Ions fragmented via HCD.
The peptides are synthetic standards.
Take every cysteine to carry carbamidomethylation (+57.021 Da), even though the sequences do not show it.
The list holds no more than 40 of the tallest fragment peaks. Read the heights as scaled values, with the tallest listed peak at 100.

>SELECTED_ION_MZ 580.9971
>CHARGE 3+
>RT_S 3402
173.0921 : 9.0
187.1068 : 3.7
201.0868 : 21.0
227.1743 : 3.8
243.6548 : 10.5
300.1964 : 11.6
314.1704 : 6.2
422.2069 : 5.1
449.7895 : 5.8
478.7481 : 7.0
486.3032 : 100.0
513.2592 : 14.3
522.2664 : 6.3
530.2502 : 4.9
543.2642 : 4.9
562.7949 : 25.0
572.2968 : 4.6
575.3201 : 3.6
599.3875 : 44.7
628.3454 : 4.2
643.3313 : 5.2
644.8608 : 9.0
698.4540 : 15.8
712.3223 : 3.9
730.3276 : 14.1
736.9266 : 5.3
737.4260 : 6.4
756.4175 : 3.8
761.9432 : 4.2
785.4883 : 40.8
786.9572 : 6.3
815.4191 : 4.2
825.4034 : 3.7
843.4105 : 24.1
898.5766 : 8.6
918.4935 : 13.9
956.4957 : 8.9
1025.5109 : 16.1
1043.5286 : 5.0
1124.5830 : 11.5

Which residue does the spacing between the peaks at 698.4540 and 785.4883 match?
The match is serine (S): gap 87.0343, residue mass 87.0320.

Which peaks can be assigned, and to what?
173.0921: a2, 187.1068: int. SV, 201.0868: b2, 227.1743: int. LL, 243.6548: y4(2+), 300.1964: y5(2+), 314.1704: b3, 449.7895: y8(2+), 486.3032: y4, 530.2502: b5, 575.3201: p-NH3(3+), 599.3875: y5, 698.4540: y6, 712.3223: b7-H2O, 730.3276: b7, 761.9432: y14-H2O(2+), 785.4883: y7, 815.4191: a8, 825.4034: b8-H2O, 843.4105: b8, 898.5766: y8, 956.4957: b9, 1025.5109: b10-H2O, 1043.5286: b10, 1124.5830: b11-H2O

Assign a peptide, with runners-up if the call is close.
AELSEEALLSVLPTIR
Est. probability: 99%